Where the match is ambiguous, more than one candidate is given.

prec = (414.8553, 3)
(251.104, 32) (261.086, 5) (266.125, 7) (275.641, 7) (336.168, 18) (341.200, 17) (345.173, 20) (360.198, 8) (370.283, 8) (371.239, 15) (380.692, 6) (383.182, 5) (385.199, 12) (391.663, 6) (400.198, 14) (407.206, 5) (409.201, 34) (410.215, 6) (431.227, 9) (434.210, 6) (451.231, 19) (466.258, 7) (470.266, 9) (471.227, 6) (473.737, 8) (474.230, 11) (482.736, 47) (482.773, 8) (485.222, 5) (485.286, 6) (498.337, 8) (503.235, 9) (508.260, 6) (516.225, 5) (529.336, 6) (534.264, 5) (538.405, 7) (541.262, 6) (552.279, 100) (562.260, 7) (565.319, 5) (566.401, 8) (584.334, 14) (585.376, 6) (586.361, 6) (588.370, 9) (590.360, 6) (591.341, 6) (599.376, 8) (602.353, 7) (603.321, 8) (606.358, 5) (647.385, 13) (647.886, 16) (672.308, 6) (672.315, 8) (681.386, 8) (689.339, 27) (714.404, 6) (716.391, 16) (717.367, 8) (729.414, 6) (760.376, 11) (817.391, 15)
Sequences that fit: {"DYFGAHTFER": "confident, 99%"}
Modifications: none
Chemical formula: C57H75N15O17
Share of listed intensity explained: 49%
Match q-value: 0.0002
Protein: 6-phosphogluconate dehydrogenase, decarboxylating (gnd, A0A4R4GHJ3)
Protein's organism: Phocaeicola dorei
Precursor neutral mass: 1241.544 Da
Residues whose order the peaks leave open: D1-Y2, F8-R10
Peaks accounted for: 451.231 is y3 +FER, 552.279 is y4 +T, 689.339 is y5 +H, 345.173 is y5²⁺, 760.376 is y6 +A, 380.692 is y6²⁺, 817.391 is y7 +G, 409.201 is y7²⁺, 482.736 is y8²⁺ +F, 534.264 is y4-H2O, 672.308 is y5-NH3, 336.168 is y5-H2O²⁺, 400.198 is y7-H2O²⁺, 261.086 is b2-H2O, 251.104 is a2, 266.125 is GAH internal

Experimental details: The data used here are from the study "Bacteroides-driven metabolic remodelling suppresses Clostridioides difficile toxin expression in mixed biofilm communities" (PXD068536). Organism: Phocaeicola dorei CL02T00C15. The sample: strain: CL02T00C15; medium: SAB+ broth. Peptides were generated by digestion with trypsin. Tandem mass spectra were obtained on timsTOF Pro.